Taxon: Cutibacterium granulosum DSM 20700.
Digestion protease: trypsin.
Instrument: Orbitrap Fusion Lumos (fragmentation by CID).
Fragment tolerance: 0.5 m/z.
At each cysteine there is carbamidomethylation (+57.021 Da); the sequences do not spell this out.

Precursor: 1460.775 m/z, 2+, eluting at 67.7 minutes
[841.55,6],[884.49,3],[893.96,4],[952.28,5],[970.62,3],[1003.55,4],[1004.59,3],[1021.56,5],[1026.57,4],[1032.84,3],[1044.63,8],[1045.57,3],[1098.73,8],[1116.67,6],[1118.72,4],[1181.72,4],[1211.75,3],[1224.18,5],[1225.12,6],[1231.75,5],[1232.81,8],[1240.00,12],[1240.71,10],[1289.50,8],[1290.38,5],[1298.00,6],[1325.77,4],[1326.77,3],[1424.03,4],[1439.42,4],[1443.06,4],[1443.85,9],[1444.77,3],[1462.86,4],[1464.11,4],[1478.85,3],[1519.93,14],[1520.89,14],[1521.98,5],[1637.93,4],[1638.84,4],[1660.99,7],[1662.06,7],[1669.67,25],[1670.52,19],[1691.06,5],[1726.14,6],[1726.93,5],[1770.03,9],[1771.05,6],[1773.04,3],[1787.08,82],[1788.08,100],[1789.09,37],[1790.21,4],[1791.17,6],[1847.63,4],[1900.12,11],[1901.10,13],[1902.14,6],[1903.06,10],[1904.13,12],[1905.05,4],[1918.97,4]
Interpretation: LSSGIEVTAYIPGIGHNLQEHSMVLVR [90%]
Theoretical neutral mass: 2919.5277 Da | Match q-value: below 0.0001 | Neutral mass: 2919.535 Da | Residues whose order the peaks leave open: L1-Y10, G13-I14, H21-R27
Interpreted peaks:
y16+ M+1	1788.08
y16+	1787.08
y13+	1519.93
y13+ M+1	1520.89
y17+ M+1	1901.10
y17+	1900.12
y16-NH3+	1770.03
y9+	1098.73
y7+	841.55
y16-NH3+ M+1	1771.05
b11-H2O+	1116.67
b10+	1021.56
b12+	1231.75
b10-H2O+	1003.55
y12+	1462.86
y11+	1325.77
y11+ M+1	1326.77
y8+	970.62
y10+	1211.75